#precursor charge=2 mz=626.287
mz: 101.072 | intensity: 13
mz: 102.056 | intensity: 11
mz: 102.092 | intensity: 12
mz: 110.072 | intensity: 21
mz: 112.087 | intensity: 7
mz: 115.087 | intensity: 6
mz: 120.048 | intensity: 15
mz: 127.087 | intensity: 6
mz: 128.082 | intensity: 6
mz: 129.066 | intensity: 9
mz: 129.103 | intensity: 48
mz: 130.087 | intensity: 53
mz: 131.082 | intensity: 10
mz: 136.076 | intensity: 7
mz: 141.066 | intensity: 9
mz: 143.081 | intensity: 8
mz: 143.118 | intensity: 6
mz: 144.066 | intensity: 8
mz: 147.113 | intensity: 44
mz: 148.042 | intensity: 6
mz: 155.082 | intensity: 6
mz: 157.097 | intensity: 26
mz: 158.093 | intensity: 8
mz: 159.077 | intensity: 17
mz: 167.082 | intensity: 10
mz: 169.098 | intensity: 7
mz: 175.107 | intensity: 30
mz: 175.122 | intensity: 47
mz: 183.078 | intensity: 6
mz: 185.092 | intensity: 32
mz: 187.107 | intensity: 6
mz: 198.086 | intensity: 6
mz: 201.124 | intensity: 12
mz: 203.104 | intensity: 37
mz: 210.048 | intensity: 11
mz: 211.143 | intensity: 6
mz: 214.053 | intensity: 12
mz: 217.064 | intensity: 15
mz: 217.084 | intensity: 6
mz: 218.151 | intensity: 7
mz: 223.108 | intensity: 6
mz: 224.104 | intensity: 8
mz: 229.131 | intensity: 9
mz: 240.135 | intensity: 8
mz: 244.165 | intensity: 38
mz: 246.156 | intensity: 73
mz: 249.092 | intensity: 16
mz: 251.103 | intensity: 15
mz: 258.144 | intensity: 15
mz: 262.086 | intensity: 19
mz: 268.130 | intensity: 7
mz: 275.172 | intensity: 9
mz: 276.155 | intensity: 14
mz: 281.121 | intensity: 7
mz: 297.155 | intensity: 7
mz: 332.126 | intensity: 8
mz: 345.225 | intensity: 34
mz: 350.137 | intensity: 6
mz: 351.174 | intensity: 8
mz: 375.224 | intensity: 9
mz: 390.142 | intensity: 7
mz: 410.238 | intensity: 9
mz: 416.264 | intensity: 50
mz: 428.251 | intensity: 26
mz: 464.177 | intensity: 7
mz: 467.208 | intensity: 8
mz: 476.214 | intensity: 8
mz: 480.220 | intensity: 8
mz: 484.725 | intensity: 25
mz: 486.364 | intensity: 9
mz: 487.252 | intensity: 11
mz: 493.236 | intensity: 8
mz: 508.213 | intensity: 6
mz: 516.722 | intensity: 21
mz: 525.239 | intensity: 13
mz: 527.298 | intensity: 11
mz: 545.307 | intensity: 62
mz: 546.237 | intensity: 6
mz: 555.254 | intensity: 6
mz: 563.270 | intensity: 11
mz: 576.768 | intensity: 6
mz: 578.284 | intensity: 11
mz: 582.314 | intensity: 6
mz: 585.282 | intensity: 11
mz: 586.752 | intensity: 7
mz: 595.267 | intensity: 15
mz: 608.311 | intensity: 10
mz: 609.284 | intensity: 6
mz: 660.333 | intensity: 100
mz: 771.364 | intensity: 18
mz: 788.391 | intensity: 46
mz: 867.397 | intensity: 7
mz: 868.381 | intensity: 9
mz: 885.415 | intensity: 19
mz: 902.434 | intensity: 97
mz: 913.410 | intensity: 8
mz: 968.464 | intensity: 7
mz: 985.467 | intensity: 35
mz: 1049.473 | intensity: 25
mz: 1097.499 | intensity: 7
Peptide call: TTM[Oxidation]NQDEAVAR - 0.99
Share of listed intensity explained: 51%; Cleavages seen: 9 of 10; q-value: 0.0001; Taxon: Caenorhabditis elegans; Neutral mass: 1250.559 Da; Stretches of unproven order: none
Marked peaks:
| m/z | ion |
|---|---|
| 175.122 | y1 |
| 246.156 | y2 |
| 345.225 | y3 |
| 416.264 | y4 |
| 545.307 | y5 |
| 660.333 | y6 |
| 788.391 | y7 |
| 902.434 | y8 |
| 1049.473 | y9 |
| 525.239 | y9 2+ |
| 203.104 | b2 |
| 350.137 | b3 |
| 464.177 | b4 |
| 158.093 | y1-NH3 |
| 229.131 | y2-NH3 |
| 527.298 | y5-H2O |
| 771.364 | y7-NH3 |
| 885.415 | y8-NH3 |
| 985.467 | y9-CH4SO |
| 493.236 | y9-CH4SO 2+ |
| 516.722 | y9-NH3 2+ |
| 185.092 | b2-H2O |
| 332.126 | b3-H2O |
| 175.107 | a2 |
| 249.092 | internal TM[Oxidation] |
| 262.086 | internal M[Oxidation]N |
| 390.142 | internal M[Oxidation]NQ |
| 101.072 | immonium Q |
| 102.056 | immonium E |
| 112.087 | immonium R-NH3 |

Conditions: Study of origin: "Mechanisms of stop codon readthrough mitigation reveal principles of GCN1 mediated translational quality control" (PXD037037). The study covers Caenorhabditis elegans and Homo sapiens. Peptides were generated by digestion with trypsin. Spectra were recorded on Q Exactive HF using HCD fragmentation.